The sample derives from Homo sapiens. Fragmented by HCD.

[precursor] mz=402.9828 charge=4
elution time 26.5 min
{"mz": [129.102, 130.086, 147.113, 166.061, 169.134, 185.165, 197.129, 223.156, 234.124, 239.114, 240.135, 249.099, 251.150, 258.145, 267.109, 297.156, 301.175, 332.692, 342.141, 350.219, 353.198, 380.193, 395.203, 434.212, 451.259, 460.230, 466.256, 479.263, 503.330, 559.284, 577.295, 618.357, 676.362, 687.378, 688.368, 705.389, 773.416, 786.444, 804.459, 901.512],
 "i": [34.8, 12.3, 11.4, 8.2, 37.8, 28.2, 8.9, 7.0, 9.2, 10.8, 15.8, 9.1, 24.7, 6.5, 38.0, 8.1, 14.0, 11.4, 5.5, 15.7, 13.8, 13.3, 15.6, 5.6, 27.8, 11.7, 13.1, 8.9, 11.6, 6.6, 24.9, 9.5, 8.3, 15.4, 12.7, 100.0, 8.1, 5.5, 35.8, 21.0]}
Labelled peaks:
y1-18	129.102
y1-17	130.086
y1	147.113
internal PV-28	169.134
a2	185.165
internal PV	197.129
internal LH-28	223.156
internal HE-28	239.114
b4^2	240.135
internal HE-18	249.099
internal LH	251.150
internal EK	258.145
internal HE	267.109
y8^3	301.175
b3	350.219
y6^2	353.198
internal LHE	380.193
internal HEK	395.203
y8^2	451.259
y12^3	466.256
b4	479.263
y4	503.330
y5	618.357
y6-18	687.378
y6-17	688.368
y6	705.389
y7-18	786.444
y7	804.459
y8	901.512
Top candidate: VLHEKTPVSDRVTK 0.99
Mods: none
Formula: C70H121N21O22
Cleavages seen: 9 of 13